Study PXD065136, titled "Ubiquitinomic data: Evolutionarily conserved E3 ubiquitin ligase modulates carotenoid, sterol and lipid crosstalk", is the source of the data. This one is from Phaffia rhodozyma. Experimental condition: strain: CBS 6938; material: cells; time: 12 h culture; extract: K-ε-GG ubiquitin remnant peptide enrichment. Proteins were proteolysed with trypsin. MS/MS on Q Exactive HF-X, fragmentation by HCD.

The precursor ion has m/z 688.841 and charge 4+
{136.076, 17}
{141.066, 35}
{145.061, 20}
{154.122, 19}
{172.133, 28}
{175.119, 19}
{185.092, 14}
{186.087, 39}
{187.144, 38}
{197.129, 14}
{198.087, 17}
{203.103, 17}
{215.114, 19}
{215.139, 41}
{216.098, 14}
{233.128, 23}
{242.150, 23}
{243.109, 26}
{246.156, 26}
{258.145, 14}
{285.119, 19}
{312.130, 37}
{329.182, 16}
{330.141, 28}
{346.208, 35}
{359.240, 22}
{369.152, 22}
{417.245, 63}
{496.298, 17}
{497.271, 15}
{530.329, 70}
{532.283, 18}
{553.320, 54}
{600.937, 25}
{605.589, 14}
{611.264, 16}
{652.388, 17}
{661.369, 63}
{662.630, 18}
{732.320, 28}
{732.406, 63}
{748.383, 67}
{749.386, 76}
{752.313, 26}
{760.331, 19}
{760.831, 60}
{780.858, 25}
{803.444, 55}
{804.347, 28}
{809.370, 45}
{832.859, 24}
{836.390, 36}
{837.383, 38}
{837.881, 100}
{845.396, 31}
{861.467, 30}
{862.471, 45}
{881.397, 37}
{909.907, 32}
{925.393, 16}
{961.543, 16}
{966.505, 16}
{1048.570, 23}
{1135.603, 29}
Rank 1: ITGGMQVK[GG]ADRDESSPYAAMLAAQK
Estimated probability: 90%
Next best: none
Modifications: a diglycine remnant of ubiquitin on K8 | Chemical formula: C115H190N34O40S2 | Calculated mass: 2751.3320 Da | Share of listed intensity explained: 31% | Bonds covered: 10 of 24 | Taxon: Phaffia rhodozyma | Neutral mass: 2751.335 Da
Matched peaks: y3 +AQK at 346.208, y4 +A at 417.245, y5 +L at 530.329, y6 +M at 661.369, y7 +A at 732.406, y8 +A at 803.444, y9 +Y at 966.505, y10^2+ +P at 532.283, b2 +IT at 215.139, b4 +GG at 329.182, b15^2+ at 845.396, y2-NH3 at 258.145, b2-H2O at 197.129, b15-H2O^2+ at 836.390, a2 at 187.144, int TGG-H2O at 198.087, int TGG at 216.098, Y immonium at 136.076